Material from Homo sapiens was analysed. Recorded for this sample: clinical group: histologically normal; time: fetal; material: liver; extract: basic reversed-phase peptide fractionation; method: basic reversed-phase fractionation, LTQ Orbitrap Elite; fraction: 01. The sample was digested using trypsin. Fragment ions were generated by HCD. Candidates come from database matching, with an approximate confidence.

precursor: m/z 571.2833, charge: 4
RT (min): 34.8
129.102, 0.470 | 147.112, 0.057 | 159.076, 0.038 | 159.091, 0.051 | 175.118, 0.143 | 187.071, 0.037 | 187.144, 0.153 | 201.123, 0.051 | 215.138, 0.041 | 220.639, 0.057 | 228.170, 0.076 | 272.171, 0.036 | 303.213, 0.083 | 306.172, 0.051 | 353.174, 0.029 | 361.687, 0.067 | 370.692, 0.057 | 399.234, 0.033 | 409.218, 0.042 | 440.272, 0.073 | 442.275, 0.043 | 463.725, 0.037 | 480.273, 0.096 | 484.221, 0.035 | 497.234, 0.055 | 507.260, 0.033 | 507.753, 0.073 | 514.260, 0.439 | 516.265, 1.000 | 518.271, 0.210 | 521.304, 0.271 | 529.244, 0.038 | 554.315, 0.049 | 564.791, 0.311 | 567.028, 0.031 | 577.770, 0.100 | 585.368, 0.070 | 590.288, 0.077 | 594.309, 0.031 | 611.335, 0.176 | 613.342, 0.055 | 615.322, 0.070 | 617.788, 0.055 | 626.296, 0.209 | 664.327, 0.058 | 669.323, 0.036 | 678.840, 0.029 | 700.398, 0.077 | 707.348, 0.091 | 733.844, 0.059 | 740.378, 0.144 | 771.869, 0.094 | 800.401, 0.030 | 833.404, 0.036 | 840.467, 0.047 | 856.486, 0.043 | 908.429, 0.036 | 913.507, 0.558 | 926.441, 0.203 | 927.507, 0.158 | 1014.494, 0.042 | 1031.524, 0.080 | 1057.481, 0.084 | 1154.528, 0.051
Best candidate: RLEDFRVDPPMGEEGNHKR - high
Calculated mass: 2281.1022 Da
Precursor error: +0.8 ppm
Matched intensity: 63%
Bonds covered: 14 of 18
Source protein: La-related protein 1 (LARP1, Q6PKG0)
Protein positions: 1020-1038
Observed mass: 2281.104 Da
Residues whose order the peaks leave open: R1-E3, F5-R6, V7-D8
Annotated peaks: 516.265 b8²⁺; 514.260 b4; 564.791 b9²⁺; 518.271 internal DFRV; 626.296 y11²⁺; 926.441 y8; 611.335 y5; 740.378 y6; 175.118 y1; 577.770 y10²⁺; 771.869 b13²⁺; 707.348 b12²⁺; 1057.481 y9; 303.213 y2; 1031.524 b8; 590.288 y15³⁺; 507.753 b8-NH3²⁺; 440.272 y3; 361.687 y6-H2O²⁺; 370.692 y6²⁺; 220.639 y3²⁺; 617.788 y11-NH3²⁺; 497.234 b4-NH3; 306.172 y5²⁺; 1154.528 y10; 554.315 y4; 1014.494 b8-NH3; 409.218 b6²⁺; 159.076 internal GE-CO; 529.244 y9²⁺; 463.725 y8²⁺; 187.071 internal GE; 908.429 y8-H2O; 399.234 b3; 507.260 b8-H2O²⁺; 567.028 p-NH3⁴⁺; 594.309 y5-NH3; 800.401 b6-NH3; 678.840 b11²⁺